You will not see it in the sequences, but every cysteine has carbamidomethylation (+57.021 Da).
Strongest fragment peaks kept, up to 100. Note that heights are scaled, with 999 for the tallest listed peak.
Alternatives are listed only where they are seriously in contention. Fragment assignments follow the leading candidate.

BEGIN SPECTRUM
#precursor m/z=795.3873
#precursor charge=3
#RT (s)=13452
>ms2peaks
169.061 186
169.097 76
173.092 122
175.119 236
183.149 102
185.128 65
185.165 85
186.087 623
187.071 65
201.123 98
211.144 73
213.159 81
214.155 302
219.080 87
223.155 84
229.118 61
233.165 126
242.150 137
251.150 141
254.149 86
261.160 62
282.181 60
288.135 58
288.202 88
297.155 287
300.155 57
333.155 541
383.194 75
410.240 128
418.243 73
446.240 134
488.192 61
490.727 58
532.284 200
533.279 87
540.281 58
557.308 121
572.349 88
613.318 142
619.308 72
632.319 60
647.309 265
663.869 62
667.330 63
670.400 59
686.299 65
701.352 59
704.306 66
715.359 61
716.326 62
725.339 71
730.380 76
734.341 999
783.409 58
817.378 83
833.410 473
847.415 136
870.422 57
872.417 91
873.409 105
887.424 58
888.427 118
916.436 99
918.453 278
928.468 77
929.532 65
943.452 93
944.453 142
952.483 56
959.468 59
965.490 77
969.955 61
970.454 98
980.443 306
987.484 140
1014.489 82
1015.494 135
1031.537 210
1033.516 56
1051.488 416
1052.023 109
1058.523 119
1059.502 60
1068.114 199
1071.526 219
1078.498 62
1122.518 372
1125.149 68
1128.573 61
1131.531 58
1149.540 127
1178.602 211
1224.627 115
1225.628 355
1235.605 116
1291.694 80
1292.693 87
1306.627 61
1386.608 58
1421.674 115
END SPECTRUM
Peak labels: b(2)-NH3 = 169.061, y(1) = 175.119, int. AL = 185.128, b(2) = 186.087, int. DA = 187.071, int. IS = 201.123, int. AM[Oxidation] = 219.080, int. ID = 229.118, int. FI-CO = 233.165, int. FI = 261.160, int. IDA = 300.155, b(3) = 333.155, a(4) = 418.243, b(4) = 446.240, y(8)^2+ = 490.727, y(4) = 532.284, y(5) = 647.309, y(6)-H2O = 716.326, y(6) = 734.341, y(7) = 833.410, y(18)^2+ = 969.955, y(18)^2+ isotope = 970.454, y(8) = 980.443, y(9)-CH4SO = 987.484, y(9) = 1051.488, y(10)-CH4SO = 1058.523, b(10) = 1078.498, y(10) = 1122.518, b(11)-H2O = 1131.531, b(11) = 1149.540, y(11) = 1235.605, y(13) = 1421.674
Putative peptide: GQFISTSEIDALAAM[Oxidation]VSDSNK[Formyl]R (probable, 85%); GQFISTSEIDALAAM[Oxidation]VSDS[Formyl]NKR (unlikely, 5%)
Molecular formula: C99H162N28O38S
Calculated monoisotopic mass: 2383.1326 Da
Intensity explained: 48%
Bond coverage: 14 of 21
Residues whose order the peaks leave open: G1-Q2, S5-I9, S19-K21

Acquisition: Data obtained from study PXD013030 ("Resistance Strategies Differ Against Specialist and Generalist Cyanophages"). The sample: organism: Synechococcus; treatment: uninfected. Proteolytic enzyme: trypsin. Setup: Q Exactive, HCD.